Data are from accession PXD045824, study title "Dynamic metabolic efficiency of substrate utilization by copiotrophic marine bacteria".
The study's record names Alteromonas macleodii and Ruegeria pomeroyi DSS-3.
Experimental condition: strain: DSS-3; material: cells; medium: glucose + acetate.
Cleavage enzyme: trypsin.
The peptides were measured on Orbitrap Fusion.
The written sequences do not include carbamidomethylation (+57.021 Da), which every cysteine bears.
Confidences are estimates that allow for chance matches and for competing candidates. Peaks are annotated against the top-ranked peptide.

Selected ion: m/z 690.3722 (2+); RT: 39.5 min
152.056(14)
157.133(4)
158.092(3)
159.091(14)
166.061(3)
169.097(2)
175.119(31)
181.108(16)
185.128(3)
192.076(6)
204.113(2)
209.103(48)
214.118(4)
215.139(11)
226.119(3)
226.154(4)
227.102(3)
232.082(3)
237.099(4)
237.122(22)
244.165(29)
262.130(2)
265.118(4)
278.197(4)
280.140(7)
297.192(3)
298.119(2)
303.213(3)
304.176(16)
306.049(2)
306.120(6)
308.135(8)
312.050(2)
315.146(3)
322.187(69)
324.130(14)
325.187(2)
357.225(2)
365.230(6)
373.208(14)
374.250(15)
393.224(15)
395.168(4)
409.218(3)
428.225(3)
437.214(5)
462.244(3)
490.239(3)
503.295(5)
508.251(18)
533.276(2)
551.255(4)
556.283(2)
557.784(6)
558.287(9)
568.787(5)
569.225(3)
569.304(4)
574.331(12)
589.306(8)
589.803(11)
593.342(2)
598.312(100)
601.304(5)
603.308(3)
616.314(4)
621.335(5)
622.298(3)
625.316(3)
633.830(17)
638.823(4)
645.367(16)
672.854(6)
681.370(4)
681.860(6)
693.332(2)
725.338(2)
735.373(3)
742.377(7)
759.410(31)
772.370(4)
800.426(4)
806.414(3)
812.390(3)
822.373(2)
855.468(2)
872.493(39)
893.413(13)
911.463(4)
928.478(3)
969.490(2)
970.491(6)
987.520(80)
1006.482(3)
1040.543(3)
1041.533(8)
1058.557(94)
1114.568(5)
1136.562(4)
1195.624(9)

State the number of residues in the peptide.
Residues: 13.

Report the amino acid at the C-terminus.
Arginine, i.e. R.

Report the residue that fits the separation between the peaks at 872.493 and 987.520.
The interval measures 115.027 and matches aspartate (D), residue mass 115.027.

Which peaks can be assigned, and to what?
175.119 is y1; 303.213 is y2; 374.250 is y3; 503.295 is y4; 574.331 is y5; 645.367 is y6; 759.410 is y7; 872.493 is y8; 987.520 is y9; 1058.557 is y10; 1195.624 is y11; 598.312 is y11^2; 633.830 is y12^2; 185.128 is b2; 322.187 is b3; 393.224 is b4; 508.251 is b5; 621.335 is b6; 735.373 is b7; 806.414 is b8; 158.092 is y1-17; 357.225 is y3-17; 742.377 is y7-17; 855.468 is y8-17; 970.491 is y9-17; 1040.543 is y10-18; 1041.533 is y10-17; 589.306 is y11-18^2; 589.803 is y11-17^2; 625.316 is y12-17^2; 304.176 is b3-18; 490.239 is b5-18; 157.133 is a2; 365.230 is a4; 593.342 is a6; 681.370 is precursor-18^2; 681.860 is precursor-17^2; 181.108 is int AH-28; 209.103 is int AH; 280.140 is int AHA; 324.130 is int HAD; 395.168 is int AHAD; 437.214 is int HADL

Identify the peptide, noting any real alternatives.
LAHADLNAAEAKR (very high, 99%)
Likely also present: TYWQNKGQPEK, 2+, precursor 689.84. Ions: 265.118 is b2; 373.208 is y3; 558.287 is y5; 800.426 is y7; 928.478 is y8; 1114.568 is y9